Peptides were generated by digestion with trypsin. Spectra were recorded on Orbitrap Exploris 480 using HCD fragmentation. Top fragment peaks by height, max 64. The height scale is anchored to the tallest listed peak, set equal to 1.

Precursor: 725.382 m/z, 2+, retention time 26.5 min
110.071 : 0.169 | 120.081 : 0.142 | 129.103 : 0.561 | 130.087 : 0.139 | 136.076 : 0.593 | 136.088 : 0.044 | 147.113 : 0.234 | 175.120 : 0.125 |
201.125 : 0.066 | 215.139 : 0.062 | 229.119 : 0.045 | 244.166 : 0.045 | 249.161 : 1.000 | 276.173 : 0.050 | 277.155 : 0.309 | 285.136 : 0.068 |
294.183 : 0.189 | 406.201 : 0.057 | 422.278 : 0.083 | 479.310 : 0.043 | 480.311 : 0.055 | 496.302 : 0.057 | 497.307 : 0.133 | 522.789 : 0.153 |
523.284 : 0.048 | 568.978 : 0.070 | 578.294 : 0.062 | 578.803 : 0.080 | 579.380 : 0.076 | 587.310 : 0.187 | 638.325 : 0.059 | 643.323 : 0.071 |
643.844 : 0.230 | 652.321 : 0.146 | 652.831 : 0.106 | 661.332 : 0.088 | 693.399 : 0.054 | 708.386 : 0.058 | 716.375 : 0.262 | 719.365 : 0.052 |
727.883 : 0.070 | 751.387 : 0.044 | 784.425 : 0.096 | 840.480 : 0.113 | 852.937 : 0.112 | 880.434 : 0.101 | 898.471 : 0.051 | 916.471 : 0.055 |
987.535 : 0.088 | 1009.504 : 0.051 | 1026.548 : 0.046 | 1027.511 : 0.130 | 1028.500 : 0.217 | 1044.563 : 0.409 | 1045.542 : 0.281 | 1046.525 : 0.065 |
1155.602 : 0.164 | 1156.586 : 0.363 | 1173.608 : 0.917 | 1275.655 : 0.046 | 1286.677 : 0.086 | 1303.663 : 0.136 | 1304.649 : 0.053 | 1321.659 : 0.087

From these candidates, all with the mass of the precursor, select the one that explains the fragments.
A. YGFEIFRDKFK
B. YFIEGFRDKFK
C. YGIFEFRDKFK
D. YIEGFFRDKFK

Candidate D: YIEGFFRDKFK.

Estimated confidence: 0.99
Annotated peaks: 120.081: imm. F | 129.103: y1-H2O | 130.087: y1-NH3 | 136.076: imm. Y | 147.113: y1 | 249.161: a2 | 276.173: y2-H2O | 277.155: b2 | 294.183: y2 | 406.201: b3 | 422.278: y3 | 522.789: y8++ | 578.294: y9-H2O++ | 578.803: b9++ | 587.310: y9++ | 643.323: b10-H2O++ | 643.844: y10++ | 652.321: b10++ | 693.399: y5 | 716.375: prec-H2O++ | 840.480: y6 | 987.535: y7 | 1026.548: y8-H2O | 1028.500: b8 | 1044.563: y8 | 1155.602: y9-H2O | 1156.586: b9 | 1173.608: y9 | 1275.655: a10 | 1286.677: y10 | 1303.663: b10